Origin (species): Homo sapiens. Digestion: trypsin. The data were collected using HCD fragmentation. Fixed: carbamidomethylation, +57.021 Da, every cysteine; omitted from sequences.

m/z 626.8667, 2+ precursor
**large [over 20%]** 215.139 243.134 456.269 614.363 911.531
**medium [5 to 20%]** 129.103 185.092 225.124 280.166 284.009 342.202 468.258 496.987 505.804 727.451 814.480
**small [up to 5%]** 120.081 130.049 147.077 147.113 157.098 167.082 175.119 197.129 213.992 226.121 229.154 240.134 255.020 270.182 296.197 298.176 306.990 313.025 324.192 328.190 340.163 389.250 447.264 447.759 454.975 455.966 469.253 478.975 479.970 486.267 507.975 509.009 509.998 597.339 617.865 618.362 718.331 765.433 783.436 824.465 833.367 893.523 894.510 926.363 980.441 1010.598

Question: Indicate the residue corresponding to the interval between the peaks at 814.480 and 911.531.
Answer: The match is proline (P): gap 97.051, residue mass 97.053.

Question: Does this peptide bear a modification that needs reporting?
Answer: No.

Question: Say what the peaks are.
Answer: 147.113 is y1, 389.250 is y3, 614.363 is y5, 727.451 is y6, 814.480 is y7, 911.531 is y8, 456.269 is y8++, 1010.598 is y9, 505.804 is y9++, 243.134 is b2, 342.202 is b3, 129.103 is y1-H2O, 597.339 is y5-NH3, 893.523 is y8-H2O, 894.510 is y8-NH3, 447.264 is y8-H2O++, 447.759 is y8-NH3++, 225.124 is b2-H2O, 324.192 is b3-H2O, 215.139 is a2, 617.865 is precursor-H2O++, 157.098 is internal PS-CO, 167.082 is internal PS-H2O, 185.092 is internal PS, 197.129 is internal VP, 226.121 is internal PQ, 280.166 is internal PSI-H2O, 298.176 is internal PSI, 340.163 is internal PQN, 468.258 is internal PQNK

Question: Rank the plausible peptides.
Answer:
1. ELVPSIPQNKK (0.99)

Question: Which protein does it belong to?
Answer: DNA-binding protein inhibitor ID-2 (ID2, Q02363), residues 48 to 58.

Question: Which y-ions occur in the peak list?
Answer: y1, y3, y5, y6, y7, y8 and y9.